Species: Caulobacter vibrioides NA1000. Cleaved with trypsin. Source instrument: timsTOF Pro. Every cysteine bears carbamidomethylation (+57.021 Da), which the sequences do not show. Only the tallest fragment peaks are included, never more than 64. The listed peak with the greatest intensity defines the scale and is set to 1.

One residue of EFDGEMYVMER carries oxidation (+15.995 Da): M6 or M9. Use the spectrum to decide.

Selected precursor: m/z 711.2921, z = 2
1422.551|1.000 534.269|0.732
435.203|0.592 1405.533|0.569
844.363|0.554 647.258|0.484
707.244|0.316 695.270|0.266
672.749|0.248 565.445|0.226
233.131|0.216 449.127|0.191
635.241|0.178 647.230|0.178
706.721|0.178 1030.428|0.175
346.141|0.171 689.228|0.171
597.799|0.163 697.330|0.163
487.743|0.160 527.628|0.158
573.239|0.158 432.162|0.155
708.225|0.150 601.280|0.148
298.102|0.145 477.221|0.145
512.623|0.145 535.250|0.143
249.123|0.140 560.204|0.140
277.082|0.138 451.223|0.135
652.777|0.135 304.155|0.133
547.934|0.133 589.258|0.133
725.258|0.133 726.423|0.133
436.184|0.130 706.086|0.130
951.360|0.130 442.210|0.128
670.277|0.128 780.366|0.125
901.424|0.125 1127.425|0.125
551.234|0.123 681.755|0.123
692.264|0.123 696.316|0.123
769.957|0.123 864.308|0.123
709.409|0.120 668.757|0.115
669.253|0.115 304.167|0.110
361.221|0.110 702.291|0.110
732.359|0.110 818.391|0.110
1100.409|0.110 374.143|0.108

The peptide is EFDGEM(ox)YVMER; the site is M6. The modification must be on M6, not on M9, to fit y3 at 435.203, y4 at 534.269 and y5 at 697.330.

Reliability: 0.99
Peak assignments:
m/z 304.167: y2
m/z 435.203: y3
m/z 534.269: y4
m/z 697.330: y5
m/z 844.363: y6
m/z 1030.428: y8
m/z 573.239: y9²⁺
m/z 725.258: b6
m/z 780.366: y6-CH4SO
m/z 560.204: b5-H2O
m/z 707.244: b6-H2O
m/z 1100.409: b9-H2O
m/z 249.123: a2
m/z 702.291: parent-H2O²⁺